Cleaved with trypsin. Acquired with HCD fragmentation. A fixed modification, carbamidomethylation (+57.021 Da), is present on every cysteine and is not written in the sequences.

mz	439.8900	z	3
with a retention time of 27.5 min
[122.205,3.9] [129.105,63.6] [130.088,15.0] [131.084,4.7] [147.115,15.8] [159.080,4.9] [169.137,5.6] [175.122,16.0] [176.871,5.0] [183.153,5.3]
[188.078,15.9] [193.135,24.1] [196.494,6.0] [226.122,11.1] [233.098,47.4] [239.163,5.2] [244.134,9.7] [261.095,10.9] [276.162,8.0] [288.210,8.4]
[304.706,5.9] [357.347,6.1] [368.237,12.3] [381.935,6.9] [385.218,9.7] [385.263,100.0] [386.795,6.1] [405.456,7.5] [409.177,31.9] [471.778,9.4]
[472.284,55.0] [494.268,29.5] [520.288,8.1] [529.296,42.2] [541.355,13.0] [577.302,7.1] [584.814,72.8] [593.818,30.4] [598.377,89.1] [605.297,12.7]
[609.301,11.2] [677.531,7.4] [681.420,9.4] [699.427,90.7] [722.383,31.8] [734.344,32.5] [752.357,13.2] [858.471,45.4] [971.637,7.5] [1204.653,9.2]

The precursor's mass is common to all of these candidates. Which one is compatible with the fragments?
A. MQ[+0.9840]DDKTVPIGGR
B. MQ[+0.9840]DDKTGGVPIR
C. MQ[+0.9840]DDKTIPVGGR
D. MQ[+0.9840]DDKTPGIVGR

The answer is B. Ion types: b and y; matched: 7 for A, 10 for B, 7 for C and 8 for D.

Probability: 0.99
Peaks accounted for:
m/z 175.122: y1
m/z 288.210: y2
m/z 385.263: y3
m/z 193.135: y3(2+)
m/z 541.355: y5
m/z 598.377: y6
m/z 699.427: y7
m/z 471.778: y9(2+)
m/z 529.296: y10(2+)
m/z 593.818: y11(2+)
m/z 261.095: b2
m/z 368.237: y3-NH3
m/z 681.420: y7-H2O
m/z 520.288: y10-H2O(2+)
m/z 584.814: y11-H2O(2+)
m/z 233.098: a2
m/z 131.084: int. TG-CO
m/z 159.080: int. TG
m/z 244.134: int. DK